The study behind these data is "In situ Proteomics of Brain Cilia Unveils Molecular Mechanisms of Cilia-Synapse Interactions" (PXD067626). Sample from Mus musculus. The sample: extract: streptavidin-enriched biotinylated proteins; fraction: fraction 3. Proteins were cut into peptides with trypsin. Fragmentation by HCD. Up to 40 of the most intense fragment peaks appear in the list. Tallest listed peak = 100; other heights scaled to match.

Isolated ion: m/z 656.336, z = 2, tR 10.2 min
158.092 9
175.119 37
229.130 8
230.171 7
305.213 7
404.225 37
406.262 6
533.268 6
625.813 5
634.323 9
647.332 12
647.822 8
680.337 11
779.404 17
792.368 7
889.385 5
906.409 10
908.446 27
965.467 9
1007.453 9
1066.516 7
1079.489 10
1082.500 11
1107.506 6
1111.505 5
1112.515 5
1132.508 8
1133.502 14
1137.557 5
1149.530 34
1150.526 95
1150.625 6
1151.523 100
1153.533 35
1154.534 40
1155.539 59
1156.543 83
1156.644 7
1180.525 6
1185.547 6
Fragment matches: 158.092 -> y1-NH3, 175.119 -> y1, 229.130 -> y2-NH3, 305.213 -> tag ion, 404.225 -> y4, 406.262 -> b1, 533.268 -> y5, 647.332 -> prec-H2O^2, 647.822 -> prec-NH3^2, 680.337 -> b3, 779.404 -> b4, 792.368 -> y7, 889.385 -> y8-NH3, 906.409 -> y8, 908.446 -> b5, 965.467 -> b6, 1066.516 -> b7, 1137.557 -> b8
Suggested sequence: [TMTpro]-TNC[Carbamidomethyl]VEGTAR
Certainty: near certain, 99%
Calculated mass: 1310.6573 Da; Matched intensity: 29%; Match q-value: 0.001; Precursor neutral mass: 1310.657 Da; Termini: one end was not made by the enzyme